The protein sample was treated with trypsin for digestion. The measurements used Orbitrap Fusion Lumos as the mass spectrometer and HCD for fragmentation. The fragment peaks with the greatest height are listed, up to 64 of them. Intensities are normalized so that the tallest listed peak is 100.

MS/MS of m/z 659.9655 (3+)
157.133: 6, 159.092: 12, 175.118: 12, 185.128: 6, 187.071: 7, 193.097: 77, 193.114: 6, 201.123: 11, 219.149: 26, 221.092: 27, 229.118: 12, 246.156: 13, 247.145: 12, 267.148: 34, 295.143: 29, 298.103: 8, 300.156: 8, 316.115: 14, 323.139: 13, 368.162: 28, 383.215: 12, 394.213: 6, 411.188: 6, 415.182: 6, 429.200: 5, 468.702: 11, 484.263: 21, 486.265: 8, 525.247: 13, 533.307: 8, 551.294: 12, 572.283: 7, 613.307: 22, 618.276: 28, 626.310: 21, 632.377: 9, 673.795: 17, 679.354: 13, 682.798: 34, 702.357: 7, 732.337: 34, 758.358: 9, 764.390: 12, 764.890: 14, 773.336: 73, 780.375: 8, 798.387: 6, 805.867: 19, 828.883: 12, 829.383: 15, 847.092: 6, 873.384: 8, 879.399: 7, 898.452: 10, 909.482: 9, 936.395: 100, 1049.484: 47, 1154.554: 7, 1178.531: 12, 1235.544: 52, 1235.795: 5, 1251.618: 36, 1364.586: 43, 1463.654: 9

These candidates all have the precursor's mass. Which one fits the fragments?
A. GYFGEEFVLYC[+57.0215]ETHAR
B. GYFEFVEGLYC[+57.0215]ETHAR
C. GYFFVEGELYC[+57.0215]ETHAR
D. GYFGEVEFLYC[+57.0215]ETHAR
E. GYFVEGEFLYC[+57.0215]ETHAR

(C)

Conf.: 0.99
Annotated peaks:
m/z 175.118: y1
m/z 187.071: internal EG
m/z 193.097: a2
m/z 201.123: internal VE-CO
m/z 219.149: internal FV-CO
m/z 221.092: b2
m/z 229.118: internal VE
m/z 246.156: y2
m/z 247.145: internal FV
m/z 267.148: internal FF-CO
m/z 295.143: internal FF
m/z 298.103: internal EGE-H2O
m/z 300.156: internal GEL
m/z 316.115: internal EGE
m/z 368.162: b3
m/z 383.215: y3
m/z 394.213: internal FFV
m/z 415.182: internal VEGE
m/z 429.200: internal EGEL
m/z 468.702: y7++
m/z 484.263: y4
m/z 525.247: y8++
m/z 613.307: y5
m/z 618.276: y10++
m/z 673.795: y11-H2O++
m/z 682.798: y11++
m/z 732.337: y12++
m/z 773.336: y6
m/z 805.867: y13++
m/z 879.399: y14++
m/z 936.395: y7
m/z 1049.484: y8
m/z 1178.531: y9
m/z 1235.544: y10
m/z 1364.586: y11
m/z 1463.654: y12
Probable second peptide in the scan: LASLSEKPPAIDWAYYR [z=3] - b2 185.128, y4 572.283, y5 758.358, y6 873.384, y10 1251.618